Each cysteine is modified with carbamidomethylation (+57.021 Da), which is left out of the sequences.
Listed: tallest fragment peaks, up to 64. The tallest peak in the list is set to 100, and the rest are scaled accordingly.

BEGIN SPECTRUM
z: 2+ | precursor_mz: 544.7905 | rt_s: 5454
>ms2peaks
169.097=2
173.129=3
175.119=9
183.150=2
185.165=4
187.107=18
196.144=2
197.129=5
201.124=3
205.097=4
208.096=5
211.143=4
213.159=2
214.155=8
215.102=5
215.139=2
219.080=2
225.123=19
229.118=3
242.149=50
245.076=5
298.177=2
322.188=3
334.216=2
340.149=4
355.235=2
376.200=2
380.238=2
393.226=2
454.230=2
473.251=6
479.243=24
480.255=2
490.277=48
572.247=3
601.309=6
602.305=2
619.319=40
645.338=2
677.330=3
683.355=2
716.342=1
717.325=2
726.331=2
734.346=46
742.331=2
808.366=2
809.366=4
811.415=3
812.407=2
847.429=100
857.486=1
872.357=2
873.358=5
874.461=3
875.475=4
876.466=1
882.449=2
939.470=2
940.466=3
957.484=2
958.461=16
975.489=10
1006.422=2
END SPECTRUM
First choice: IQIDEPAFR
P(correct): 99%
Calculated monoisotopic mass: 1087.5662 Da
Explained intensity: 77%
Cleavages seen: 8 of 8
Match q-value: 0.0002
Protein's organism: Aquifex aeolicus
Measured neutral mass: 1087.566 Da
Termini: one end was not made by the enzyme
Residues whose order the peaks leave open: none
Interpreted peaks: 175.119 y1 | 322.188 y2 | 393.226 y3 | 490.277 y4 | 619.319 y5 | 734.346 y6 | 847.429 y7 | 975.489 y8 | 242.149 b2 | 355.235 b3 | 376.200 y3-NH3 | 473.251 y4-NH3 | 601.309 y5-H2O | 716.342 y6-H2O | 717.325 y6-NH3 | 957.484 y8-H2O | 958.461 y8-NH3 | 479.243 y8-H2O 2+ | 225.123 b2-NH3 | 214.155 a2 | 169.097 int(PA) | 201.124 int(ID-CO) | 229.118 int(ID) | 245.076 int(DE)

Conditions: Species of origin: Aquifex aeolicus. Sample conditions: strain: VF5; material: cells; medium: SME mineral medium with thiosulfate under H2/CO2; time: late exponential phase; extract: total protein extract (5% SDS), S-Trap digestion. The digest was prepared with trypsin. Which instrument and fragmentation? Q Exactive and HCD.